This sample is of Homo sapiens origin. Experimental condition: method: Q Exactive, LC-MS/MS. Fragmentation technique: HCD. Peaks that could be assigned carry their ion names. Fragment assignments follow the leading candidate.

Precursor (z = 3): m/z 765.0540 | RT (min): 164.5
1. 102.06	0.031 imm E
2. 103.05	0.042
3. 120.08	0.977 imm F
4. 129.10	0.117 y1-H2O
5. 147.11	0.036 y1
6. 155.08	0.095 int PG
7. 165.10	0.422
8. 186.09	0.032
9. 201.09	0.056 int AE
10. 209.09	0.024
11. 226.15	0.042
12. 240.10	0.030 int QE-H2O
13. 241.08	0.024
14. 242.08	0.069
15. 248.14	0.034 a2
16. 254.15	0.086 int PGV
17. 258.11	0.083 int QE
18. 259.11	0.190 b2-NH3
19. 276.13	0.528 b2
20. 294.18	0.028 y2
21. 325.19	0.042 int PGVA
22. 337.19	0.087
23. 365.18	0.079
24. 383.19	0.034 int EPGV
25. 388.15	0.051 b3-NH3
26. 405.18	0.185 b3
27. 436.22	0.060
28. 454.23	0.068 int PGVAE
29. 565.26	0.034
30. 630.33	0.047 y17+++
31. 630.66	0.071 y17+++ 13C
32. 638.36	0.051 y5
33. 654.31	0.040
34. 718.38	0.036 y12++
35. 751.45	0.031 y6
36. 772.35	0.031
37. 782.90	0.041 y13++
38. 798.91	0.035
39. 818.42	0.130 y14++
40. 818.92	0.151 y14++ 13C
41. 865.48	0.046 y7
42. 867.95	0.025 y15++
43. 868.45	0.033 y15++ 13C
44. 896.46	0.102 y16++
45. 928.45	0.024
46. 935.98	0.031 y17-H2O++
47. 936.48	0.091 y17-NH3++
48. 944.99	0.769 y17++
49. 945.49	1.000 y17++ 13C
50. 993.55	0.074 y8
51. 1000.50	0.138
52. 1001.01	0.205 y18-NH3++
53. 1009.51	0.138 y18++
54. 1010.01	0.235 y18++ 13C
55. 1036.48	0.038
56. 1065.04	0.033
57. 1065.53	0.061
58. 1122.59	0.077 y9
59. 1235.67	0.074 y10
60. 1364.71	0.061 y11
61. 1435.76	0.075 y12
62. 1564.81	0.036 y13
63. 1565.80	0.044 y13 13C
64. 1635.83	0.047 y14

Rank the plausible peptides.
FQEPGVAEAELEQNLSRTFK
Reliability: very strong, 99%
Alternative assignments: none in contention